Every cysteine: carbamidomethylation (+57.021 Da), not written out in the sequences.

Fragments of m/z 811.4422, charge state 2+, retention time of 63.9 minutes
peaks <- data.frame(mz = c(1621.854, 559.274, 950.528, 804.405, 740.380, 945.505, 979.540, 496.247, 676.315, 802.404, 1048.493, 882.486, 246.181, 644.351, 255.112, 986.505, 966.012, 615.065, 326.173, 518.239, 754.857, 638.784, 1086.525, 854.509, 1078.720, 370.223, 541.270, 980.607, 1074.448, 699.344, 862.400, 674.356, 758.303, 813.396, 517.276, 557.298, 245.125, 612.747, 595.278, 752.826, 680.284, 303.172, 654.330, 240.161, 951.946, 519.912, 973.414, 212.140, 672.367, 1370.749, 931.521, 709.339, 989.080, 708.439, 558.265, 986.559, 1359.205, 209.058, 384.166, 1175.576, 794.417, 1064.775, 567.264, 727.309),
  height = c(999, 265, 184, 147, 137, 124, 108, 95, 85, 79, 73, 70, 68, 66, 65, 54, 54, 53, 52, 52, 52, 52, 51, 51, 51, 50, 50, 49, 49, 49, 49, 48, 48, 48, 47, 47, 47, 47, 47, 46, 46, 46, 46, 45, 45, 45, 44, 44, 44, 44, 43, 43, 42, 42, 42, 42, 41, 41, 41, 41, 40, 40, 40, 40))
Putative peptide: KTDVDIPLPFYWK
Estimated probability: 90%
Modified residues: none | Monoisotopic mass: 1620.8552 Da | Explained intensity: 25% | Measured neutral mass: 1620.870 Da | Stretches of unproven order: K1-D5, P7-L8, Y11-K13
Fragment assignments: 496.247 y3, 740.380 y5, 950.528 y7, 559.274 b5, 672.367 b6, 882.486 b8, 979.540 b9, 212.140 b2-H2O, 541.270 b5-H2O, 326.173 int(DIP), 804.405 int(PLPFYW)

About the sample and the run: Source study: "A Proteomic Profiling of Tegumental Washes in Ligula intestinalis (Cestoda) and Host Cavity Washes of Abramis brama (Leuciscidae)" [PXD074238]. Proteolytic enzyme: trypsin. The spectra were recorded on timsTOF Pro.